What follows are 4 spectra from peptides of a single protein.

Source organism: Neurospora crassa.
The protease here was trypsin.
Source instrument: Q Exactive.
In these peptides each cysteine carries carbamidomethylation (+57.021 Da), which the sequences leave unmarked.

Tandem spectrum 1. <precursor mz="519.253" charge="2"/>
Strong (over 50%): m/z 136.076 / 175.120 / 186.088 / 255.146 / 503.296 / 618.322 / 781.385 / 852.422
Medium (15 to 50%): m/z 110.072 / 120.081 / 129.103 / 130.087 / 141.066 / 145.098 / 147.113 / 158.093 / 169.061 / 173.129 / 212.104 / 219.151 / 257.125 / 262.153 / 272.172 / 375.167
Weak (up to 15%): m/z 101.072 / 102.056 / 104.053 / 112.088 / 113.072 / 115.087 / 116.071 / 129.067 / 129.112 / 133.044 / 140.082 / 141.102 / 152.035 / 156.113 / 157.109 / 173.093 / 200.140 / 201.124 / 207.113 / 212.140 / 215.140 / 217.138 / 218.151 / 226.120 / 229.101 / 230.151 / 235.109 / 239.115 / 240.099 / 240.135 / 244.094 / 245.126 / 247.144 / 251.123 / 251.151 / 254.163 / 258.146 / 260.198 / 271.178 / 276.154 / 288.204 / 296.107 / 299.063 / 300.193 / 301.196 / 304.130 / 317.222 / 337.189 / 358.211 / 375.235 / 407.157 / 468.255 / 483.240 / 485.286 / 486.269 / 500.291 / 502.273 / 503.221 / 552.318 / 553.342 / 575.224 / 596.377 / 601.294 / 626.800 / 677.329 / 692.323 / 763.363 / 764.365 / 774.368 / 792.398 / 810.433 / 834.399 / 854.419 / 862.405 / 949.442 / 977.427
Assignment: ANAYDQLSR 0.99
Peak annotations: 101.072 immonium Q, 112.088 immonium R-17, 136.076 immonium Y, 157.109 y1-18, 158.093 a2, 169.061 b2-17, 173.129 internal LS-28, 175.120 y1, 186.088 b2, 201.124 internal LS, 207.113 internal AY-28, 235.109 internal AY, 239.115 b3-18, 240.099 b3-17, 244.094 internal DQ, 245.126 y2-17, 257.125 b3, 262.153 y2, 358.211 y3-17, 375.235 y3, 407.157 internal YDQ, 485.286 y4-18, 486.269 y4-17, 503.296 y4, 601.294 y5-17, 618.322 y5, 764.365 y6-17, 781.385 y6, 852.422 y7, 949.442 y8-17

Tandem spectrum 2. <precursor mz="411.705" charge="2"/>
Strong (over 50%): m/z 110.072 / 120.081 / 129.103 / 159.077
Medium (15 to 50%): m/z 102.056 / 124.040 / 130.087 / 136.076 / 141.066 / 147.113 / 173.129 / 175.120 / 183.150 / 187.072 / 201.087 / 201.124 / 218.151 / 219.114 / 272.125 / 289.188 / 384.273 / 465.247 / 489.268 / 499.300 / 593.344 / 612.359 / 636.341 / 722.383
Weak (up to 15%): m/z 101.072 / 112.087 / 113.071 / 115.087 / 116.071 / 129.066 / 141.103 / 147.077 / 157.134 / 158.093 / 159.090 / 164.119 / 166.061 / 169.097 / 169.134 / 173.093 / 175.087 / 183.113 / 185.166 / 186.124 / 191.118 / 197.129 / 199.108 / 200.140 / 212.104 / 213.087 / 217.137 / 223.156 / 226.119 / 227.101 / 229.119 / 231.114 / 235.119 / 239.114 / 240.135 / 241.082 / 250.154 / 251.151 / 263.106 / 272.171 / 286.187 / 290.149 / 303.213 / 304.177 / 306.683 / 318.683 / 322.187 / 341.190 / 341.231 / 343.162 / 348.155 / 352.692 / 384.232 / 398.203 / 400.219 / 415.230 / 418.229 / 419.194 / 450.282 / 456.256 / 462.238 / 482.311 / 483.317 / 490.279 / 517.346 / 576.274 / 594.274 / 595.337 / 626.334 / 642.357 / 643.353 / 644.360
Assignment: GEFAEAAK 0.99
Peak annotations: 102.056 immonium E, 120.081 immonium F, 129.103 y1-18, 130.087 y1-17, 147.113 y1, 159.077 a2, 187.072 b2, 200.140 y2-18, 201.124 y2-17, 218.151 y2, 272.125 internal AEA, 289.188 y3, 343.162 internal AEAA, 348.155 internal EFA, 400.219 y4-18, 418.229 y4, 419.194 internal FAEA, 489.268 y5, 636.341 y6

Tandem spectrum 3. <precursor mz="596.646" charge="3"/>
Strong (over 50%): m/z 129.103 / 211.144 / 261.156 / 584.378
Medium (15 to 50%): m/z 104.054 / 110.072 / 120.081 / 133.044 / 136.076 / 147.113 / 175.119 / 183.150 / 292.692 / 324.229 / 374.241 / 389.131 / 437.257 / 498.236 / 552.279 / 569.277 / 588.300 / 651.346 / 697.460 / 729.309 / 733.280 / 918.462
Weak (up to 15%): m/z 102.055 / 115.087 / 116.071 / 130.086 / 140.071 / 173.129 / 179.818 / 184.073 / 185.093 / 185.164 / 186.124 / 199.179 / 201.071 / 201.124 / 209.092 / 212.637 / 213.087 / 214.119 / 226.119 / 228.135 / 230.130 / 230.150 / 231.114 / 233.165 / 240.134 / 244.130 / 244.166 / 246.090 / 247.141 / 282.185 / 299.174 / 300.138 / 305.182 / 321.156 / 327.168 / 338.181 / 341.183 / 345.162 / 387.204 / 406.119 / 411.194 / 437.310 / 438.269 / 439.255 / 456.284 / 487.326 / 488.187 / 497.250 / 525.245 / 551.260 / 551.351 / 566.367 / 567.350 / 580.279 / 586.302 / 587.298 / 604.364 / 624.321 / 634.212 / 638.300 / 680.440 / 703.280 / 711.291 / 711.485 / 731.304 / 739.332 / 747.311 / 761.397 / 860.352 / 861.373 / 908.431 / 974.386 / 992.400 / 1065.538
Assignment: ETKPMCMNVLPLINK 0.99
Peak annotations: 102.055 a1, 104.054 immonium M, 129.103 y1-18, 130.086 y1-17, 133.044 immonium C(cam), 147.113 y1, 213.087 b2-18, 244.130 y2-17, 244.166 y4^2, 261.156 y2, 292.692 y5^2, 324.229 internal LPL, 341.183 b3-18, 345.162 internal MNV, 374.241 y3, 389.131 internal PMC, 406.119 internal CMN, 437.310 internal LPLI, 438.269 internal PLIN, 487.326 y4, 488.187 b8-17^2, 567.350 y5-17, 569.277 b5-18, 584.378 y5, 634.212 internal PMCMN, 680.440 y6-17, 697.460 y6, 729.309 b6-18, 733.280 internal PMCMNV, 747.311 b6, 860.352 b7-18, 974.386 b8-18, 992.400 b8

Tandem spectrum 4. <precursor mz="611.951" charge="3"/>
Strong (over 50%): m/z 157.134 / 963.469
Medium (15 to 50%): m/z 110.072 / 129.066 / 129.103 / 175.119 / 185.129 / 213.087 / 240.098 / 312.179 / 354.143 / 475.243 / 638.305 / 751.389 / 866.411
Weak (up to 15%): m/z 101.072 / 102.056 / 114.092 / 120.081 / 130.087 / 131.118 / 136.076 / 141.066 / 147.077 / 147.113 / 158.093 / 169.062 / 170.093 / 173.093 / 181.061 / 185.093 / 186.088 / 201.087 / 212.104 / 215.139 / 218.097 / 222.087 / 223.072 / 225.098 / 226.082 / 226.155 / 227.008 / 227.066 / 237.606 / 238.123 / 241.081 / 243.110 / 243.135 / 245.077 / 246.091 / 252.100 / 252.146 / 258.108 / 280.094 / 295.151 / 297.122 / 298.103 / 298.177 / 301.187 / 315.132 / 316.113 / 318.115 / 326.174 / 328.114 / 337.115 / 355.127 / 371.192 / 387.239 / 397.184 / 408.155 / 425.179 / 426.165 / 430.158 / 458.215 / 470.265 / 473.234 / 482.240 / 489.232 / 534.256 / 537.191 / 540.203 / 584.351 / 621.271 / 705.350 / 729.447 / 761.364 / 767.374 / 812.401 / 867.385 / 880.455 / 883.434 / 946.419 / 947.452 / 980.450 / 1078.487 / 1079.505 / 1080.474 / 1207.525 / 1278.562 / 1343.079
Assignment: AIEQNAEDPDIYYHR 0.99
Peak annotations: 101.072 immonium Q, 102.056 immonium E, 110.072 immonium H, 136.076 immonium Y, 157.134 a2, 158.093 y1-17, 173.093 internal AE-28, 175.119 y1, 185.093 internal DP-28, 185.129 b2, 186.088 internal NA, 201.087 internal AE, 213.087 internal DP, 215.139 internal IE-28, 227.066 internal ED-18, 238.123 y3^2, 240.098 internal EQ-18, 243.110 internal QN, 243.135 internal IE, 245.077 internal ED, 258.108 internal EQ, 295.151 y2-17, 297.122 internal NAE-18, 298.103 internal AED-18, 312.179 y2, 315.132 internal NAE, 316.113 internal AED, 326.174 internal PDI, 328.114 internal DPD, 371.192 internal IEQ, 430.158 internal NAED, 458.215 y3-17, 473.234 y7-18^2, 475.243 y3, 482.240 y7^2, 489.232 internal PDIY, 621.271 y4-17, 638.305 y4, 751.389 y5, 866.411 y6, 963.469 y7, 1078.487 y8, 1207.525 y9, 1278.562 y10

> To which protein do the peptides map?
Mitochondrial import receptor subunit tom70 (tom70, P23231).

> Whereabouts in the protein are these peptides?
ANAYDQLSR (210-218), AIEQNAEDPDIYYHR (400-414), GEFAEAAK (422-429), ETKPMCMNVLPLINK (508-522).

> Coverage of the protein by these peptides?
In residues: 47 of 624, or 8%.